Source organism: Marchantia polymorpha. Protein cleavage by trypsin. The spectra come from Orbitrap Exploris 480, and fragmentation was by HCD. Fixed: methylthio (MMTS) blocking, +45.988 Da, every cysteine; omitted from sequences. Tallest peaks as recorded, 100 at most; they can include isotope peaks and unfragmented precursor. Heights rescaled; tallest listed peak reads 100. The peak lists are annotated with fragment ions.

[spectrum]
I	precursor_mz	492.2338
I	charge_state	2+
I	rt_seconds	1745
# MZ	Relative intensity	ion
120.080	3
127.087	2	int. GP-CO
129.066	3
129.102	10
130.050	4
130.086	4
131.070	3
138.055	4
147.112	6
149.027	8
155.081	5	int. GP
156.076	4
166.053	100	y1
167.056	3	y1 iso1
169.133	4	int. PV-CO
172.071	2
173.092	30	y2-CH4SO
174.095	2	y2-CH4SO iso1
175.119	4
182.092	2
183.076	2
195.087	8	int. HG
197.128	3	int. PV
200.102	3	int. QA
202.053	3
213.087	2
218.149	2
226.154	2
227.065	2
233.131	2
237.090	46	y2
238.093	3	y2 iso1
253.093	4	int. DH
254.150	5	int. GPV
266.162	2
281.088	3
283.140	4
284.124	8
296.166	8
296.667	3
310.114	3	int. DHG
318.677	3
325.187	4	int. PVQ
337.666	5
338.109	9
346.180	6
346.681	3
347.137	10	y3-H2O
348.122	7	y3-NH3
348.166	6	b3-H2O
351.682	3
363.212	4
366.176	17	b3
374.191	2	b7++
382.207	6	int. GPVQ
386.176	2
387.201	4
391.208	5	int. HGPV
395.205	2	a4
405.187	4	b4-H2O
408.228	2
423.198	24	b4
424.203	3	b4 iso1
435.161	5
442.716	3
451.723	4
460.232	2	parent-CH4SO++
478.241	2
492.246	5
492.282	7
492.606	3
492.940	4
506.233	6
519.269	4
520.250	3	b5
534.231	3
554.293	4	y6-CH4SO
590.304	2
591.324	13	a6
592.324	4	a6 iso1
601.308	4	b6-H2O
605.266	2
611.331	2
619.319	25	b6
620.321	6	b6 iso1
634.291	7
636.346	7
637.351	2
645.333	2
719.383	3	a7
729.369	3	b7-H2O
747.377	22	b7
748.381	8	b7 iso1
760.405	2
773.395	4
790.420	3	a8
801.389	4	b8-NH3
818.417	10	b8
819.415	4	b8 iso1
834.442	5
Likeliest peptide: IDHGPVQAM[+15.9949]
Conf.: confident
Formula: C41H66N12O14S | Monoisotopic mass: 982.4542 Da | Mass error: -1.2 ppm | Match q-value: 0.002 | Measured neutral mass: 982.453 Da | Cleavage: one end was not made by the enzyme | Order taken from the database: I1-H3